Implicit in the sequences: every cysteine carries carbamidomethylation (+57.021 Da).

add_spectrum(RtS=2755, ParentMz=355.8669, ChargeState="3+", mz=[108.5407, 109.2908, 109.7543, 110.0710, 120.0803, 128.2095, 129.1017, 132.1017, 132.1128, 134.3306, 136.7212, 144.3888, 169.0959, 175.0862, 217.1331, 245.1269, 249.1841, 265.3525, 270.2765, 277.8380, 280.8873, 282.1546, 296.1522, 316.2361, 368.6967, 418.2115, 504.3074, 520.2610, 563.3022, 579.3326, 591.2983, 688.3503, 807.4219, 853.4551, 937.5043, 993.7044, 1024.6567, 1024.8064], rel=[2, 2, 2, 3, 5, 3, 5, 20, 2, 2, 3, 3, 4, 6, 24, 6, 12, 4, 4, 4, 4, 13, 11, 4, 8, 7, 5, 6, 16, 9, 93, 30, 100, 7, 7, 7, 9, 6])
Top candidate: APREHPFVL [98%]
Mods: none
Monoisotopic mass: 1064.5767 Da
Mass error: +2.0 ppm
Explained intensity: 43%
Cleavages seen: 5 of 8
Source protein: General transcription factor IIF subunit 2 (GTF2F2, P13984)
Precursor neutral mass: 1064.579 Da
Stretches of unproven order: A1-P2, R3-H5
Fragment annotation: [(132.1017, "y1"), (169.0959, "b2"), (591.2983, "b5"), (296.1522, "b5++"), (688.3503, "b6"), (418.2115, "b7++"), (563.3022, "a5"), (520.2610, "internal PREH"), (110.0710, "imm. H"), (120.0803, "imm. F")]

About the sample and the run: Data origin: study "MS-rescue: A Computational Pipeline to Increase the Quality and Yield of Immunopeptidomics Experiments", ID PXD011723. This sample is of Homo sapiens origin. The sample: strain: Jurkat; material: cells; health: T-cell acute lymphoblastic leukemia; treatment: lysis with sodium deoxycholate; dose: 0.25% (w/v); extract: HLA class I immunoprecipitation (W6/32); fraction: pooled even fractions. No digest: the peptides were measured without adding a protease. The mass spectrometer was Orbitrap Fusion Lumos.